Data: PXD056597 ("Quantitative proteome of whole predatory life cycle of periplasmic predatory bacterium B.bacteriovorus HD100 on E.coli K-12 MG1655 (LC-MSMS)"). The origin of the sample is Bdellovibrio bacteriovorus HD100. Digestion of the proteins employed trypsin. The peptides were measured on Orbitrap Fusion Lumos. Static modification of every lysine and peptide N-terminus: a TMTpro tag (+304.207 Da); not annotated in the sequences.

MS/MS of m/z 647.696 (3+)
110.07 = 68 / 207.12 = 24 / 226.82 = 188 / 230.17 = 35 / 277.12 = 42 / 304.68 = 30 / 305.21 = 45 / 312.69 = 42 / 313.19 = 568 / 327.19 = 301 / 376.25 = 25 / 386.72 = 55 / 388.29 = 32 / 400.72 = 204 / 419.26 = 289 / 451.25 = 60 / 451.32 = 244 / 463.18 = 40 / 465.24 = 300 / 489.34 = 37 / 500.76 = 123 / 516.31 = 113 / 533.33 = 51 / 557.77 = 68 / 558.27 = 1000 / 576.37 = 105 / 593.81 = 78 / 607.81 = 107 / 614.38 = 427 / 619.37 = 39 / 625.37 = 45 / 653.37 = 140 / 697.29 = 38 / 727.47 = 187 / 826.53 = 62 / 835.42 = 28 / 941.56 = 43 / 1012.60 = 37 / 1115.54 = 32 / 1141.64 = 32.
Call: NPHFEADVIYK
Match confidence: weak
Alternative assignments: NPHFEADVLYK (weak)
Leucine and isoleucine cannot be told apart here.
Neutral mass: 1940.066 Da
Marked peaks for the first candidate:
| m/z | ion |
|---|---|
| 451.32 | y(1) |
| 614.38 | y(2) |
| 727.47 | y(3) |
| 826.53 | y(4) |
| 941.56 | y(5) |
| 1012.60 | y(6) |
| 1141.64 | y(7) |
| 419.26 | b(1) |
| 516.31 | b(2) |
| 653.37 | b(3) |
| 327.19 | b(3)++ |
| 400.72 | b(4)++ |
| 465.24 | b(5)++ |
| 500.76 | b(6)++ |
| 1115.54 | b(7) |
| 558.27 | b(7)++ |
| 607.81 | b(8)++ |
| 625.37 | a(3) |
| 277.12 | int. FE |
| 463.18 | int. FEAD |
| 697.29 | int. PHFEAD |
| 110.07 | immonium H |
| 305.21 | tag ion |